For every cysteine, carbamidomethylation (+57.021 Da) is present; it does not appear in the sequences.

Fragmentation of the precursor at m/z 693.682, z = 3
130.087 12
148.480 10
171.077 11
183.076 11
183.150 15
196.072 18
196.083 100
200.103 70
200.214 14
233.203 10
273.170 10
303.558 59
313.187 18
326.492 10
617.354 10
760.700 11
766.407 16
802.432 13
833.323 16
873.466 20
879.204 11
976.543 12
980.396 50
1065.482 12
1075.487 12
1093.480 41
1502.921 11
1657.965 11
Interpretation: SEN(deam)RSEEFLIAGQLLDEK
Chance of being right: 0.80
Lower-ranked matches: none found
Observed mass: 2078.024 Da
Annotation: 130.09 y1-NH3; 617.35 y5; 802.43 y7; 833.32 b7; 873.47 y8; 980.40 b8; 1065.48 a9; 1093.48 b9

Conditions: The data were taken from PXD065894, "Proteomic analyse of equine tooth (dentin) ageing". Sample source (organism): Equus caballus. The sample: material: dentin. Digestion protease: trypsin. MS instrument: Q Exactive HF.